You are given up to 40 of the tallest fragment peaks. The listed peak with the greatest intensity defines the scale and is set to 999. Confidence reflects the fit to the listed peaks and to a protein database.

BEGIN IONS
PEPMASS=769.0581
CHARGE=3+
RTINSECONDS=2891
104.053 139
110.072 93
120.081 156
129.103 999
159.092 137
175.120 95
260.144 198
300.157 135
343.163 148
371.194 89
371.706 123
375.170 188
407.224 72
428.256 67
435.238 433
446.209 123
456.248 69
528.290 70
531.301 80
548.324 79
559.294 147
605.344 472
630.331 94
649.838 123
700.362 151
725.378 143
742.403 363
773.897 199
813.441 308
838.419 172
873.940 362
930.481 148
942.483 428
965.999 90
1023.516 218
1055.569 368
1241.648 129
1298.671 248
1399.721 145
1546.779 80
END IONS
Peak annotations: {"175.120": "y1", "435.238": "y3", "548.324": "y4", "605.344": "y5", "742.403": "y6", "371.706": "y6(2+)", "813.441": "y7", "407.224": "y7(2+)", "942.483": "y8", "1055.569": "y9", "528.290": "y9(2+)", "1241.648": "y10", "1298.671": "y11", "649.838": "y11(2+)", "1399.721": "y12", "700.362": "y12(2+)", "1546.779": "y13", "773.897": "y13(2+)", "838.419": "y14(2+)", "873.940": "y15(2+)", "930.481": "y16(2+)", "965.999": "y17(2+)", "1023.516": "y18(2+)", "260.144": "b2", "375.170": "b3", "446.209": "b4", "559.294": "b5", "630.331": "b6", "531.301": "y4-NH3", "725.378": "y6-NH3", "300.157": "int(DAL)", "371.194": "int(DALA)", "104.053": "immonium M", "110.072": "immonium H", "120.081": "immonium F", "159.092": "immonium W"}
Candidate: MKDALAEFTGWLEAHGLPYR
Confidence: 99%
Modified residues: none | Elemental formula: C106H157N27O29S | Error: +7.1 ppm | Share of listed intensity explained: 84% | Bonds covered: 17 of 19 | Taxon: Nitratidesulfovibrio vulgaris | Precursor neutral mass: 2304.152 Da | Residues whose order the peaks leave open: M1-K2, P18-Y19

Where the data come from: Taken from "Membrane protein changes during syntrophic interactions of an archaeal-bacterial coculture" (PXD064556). Species in the dataset: Nitratidesulfovibrio vulgaris str. Hildenborough and Methanococcus maripaludis S2. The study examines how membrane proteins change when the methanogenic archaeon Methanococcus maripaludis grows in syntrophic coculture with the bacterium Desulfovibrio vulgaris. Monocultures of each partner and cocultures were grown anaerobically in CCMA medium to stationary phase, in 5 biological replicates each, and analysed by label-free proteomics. Experimental condition: material: whole cells; medium: CCMA medium, anaerobic, 37 °C; time: stationary phase. Digest: trypsin. How were the spectra acquired? On Orbitrap Exploris 480, using HCD.